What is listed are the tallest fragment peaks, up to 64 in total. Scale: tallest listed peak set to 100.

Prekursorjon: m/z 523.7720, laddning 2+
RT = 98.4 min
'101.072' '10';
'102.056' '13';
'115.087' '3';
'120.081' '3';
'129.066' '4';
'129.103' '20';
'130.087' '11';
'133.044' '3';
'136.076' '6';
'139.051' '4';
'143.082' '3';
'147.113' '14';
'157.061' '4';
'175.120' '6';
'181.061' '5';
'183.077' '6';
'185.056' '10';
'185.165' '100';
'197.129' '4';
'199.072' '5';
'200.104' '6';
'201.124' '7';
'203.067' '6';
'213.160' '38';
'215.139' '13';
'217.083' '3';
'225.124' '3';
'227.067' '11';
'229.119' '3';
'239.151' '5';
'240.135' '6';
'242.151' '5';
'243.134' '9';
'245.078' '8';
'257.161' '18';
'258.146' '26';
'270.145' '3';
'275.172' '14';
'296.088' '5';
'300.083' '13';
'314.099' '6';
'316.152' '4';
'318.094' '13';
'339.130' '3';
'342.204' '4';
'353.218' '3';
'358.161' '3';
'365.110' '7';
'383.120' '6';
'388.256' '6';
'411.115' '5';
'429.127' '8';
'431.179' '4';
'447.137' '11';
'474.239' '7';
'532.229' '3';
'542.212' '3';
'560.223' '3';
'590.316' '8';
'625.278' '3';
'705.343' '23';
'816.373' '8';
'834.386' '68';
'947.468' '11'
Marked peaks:
147.113,y1
275.172,y2
388.256,y3
590.316,y5
705.343,y6
834.386,y7
947.468,y8
474.239,y8 2+
213.160,b2
342.204,b3
129.103,y1-H2O
130.087,y1-NH3
257.161,y2-H2O
258.146,y2-NH3
816.373,y7-H2O
185.165,a2
185.056,internal DS-H2O
201.124,internal DI-CO
203.067,internal DS
215.139,internal LE-CO
217.083,internal ED-CO
225.124,internal LE-H2O
227.067,internal ED-H2O
229.119,internal DI
242.151,internal IQ
243.134,internal LE
245.078,internal ED
300.083,internal DSD-H2O
316.152,internal SDI
318.094,internal DSD
358.161,internal LED
431.179,internal DSDI
447.137,internal EDSD
101.072,imm. Q
102.056,imm. E
Leading candidate: VLEDSDIQK
Est. probability: 0.99
Mods: none; Share of listed intensity explained: 80%; Cleavages seen: 7 of 8; From protein: Endoplasmic reticulum chaperone BIP (Bm13661, A0A0H5S5G0); Location: 359-367; Organism: Brugia malayi; Stretches of unproven order: S5-D6

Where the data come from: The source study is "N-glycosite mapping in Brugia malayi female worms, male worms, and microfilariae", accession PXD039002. This sample is of Brugia malayi origin. The protease here was trypsin. Spectra were acquired on Q Exactive.